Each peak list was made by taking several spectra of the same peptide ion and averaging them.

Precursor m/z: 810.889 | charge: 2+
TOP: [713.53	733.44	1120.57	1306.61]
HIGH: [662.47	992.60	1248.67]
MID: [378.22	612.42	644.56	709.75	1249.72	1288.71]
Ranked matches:
1. TTLGQEEEATAISDR (90%)
Elemental formula: C65H109N19O29 | Monoisotopic mass: 1619.7639 Da | Share of listed intensity explained: 63% | Order not shown by the fragments: L3-G4, T10-R15
Annotation: y6 662.47 | y7 733.44 | y10 1120.57 | y11 1248.67 | y13(2+) 709.75 | y12-NH3 1288.71 | b6-H2O 612.42 | y12-H2O(2+) or y6-H2O 644.56 | y11 iso1 1249.72

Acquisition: The sample is from Zea mays. The method of fragmentation was HCD. MS2 resolution: low (0.5 m/z tolerance).